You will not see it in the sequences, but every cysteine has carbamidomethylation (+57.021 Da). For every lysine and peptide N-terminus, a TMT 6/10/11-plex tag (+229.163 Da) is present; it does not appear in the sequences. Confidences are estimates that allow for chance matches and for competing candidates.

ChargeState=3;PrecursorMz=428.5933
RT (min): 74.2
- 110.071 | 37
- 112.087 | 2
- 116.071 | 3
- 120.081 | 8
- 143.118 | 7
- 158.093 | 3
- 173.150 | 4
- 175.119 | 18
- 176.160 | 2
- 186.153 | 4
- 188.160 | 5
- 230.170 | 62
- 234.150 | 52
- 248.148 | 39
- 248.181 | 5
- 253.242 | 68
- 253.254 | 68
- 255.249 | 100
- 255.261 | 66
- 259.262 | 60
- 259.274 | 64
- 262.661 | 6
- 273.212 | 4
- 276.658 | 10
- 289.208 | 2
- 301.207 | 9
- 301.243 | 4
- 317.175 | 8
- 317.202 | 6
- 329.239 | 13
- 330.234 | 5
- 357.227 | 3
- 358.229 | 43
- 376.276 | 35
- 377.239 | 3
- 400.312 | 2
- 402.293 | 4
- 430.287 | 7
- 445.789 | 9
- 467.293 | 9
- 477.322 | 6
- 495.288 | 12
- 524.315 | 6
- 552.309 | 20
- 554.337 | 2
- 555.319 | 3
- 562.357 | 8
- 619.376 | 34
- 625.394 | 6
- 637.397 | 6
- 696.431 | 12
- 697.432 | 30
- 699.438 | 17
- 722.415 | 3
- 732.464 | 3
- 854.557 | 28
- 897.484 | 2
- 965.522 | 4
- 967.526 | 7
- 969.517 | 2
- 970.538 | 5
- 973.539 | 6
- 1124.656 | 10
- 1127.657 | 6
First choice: AGHGIGWK (prob. 99%)
Error: +2.2 ppm
Bonds covered: 7 of 7
Order taken from the database: none
Peak assignments:
- 110.071 | 37 imm H
- 112.087 | 2 ?
- 116.071 | 3 ?
- 120.081 | 8 ?
- 143.118 | 7 ?
- 158.093 | 3 ?
- 173.150 | 4 ?
- 175.119 | 18 ?
- 176.160 | 2 ?
- 186.153 | 4 ?
- 188.160 | 5 ?
- 230.170 | 62 whole tag
- 234.150 | 52 ?
- 248.148 | 39 b3²⁺
- 248.181 | 5 ?
- 253.242 | 68 ?
- 253.254 | 68 ?
- 255.249 | 100 ?
- 255.261 | 66 ?
- 259.262 | 60 ?
- 259.274 | 64 ?
- 262.661 | 6 ?
- 273.212 | 4 a1
- 276.658 | 10 b4²⁺
- 289.208 | 2 ?
- 301.207 | 9 b1
- 301.243 | 4 ?
- 317.175 | 8 ?
- 317.202 | 6 ?
- 329.239 | 13 ?
- 330.234 | 5 a2
- 357.227 | 3 ?
- 358.229 | 43 b2
- 376.276 | 35 y1
- 377.239 | 3 ?
- 400.312 | 2 ?
- 402.293 | 4 ?
- 430.287 | 7 ?
- 445.789 | 9 ?
- 467.293 | 9 a3
- 477.322 | 6 ?
- 495.288 | 12 b3
- 524.315 | 6 a4
- 552.309 | 20 b4
- 554.337 | 2 ?
- 555.319 | 3 ?
- 562.357 | 8 y2
- 619.376 | 34 y3
- 625.394 | 6 ?
- 637.397 | 6 ?
- 696.431 | 12 ?
- 697.432 | 30 ?
- 699.438 | 17 ?
- 722.415 | 3 b6
- 732.464 | 3 y4
- 854.557 | 28 ?
- 897.484 | 2 ?
- 965.522 | 4 ?
- 967.526 | 7 ?
- 969.517 | 2 ?
- 970.538 | 5 ?
- 973.539 | 6 ?
- 1124.656 | 10 ?
- 1127.657 | 6 ?

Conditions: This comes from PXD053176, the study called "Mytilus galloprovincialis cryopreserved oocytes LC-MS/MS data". The sample was prepared from Mytilus galloprovincialis. Conditions of this sample: material: oocytes; multiplexed conditions: seawater control, DMSO 1.5 M, ethylene glycol 1.5 M, each cryoprotectant with flash freezing or monitored slow freezing; fraction: 7. Enzyme used for proteolysis: trypsin. The instrument used was LTQ Orbitrap Elite.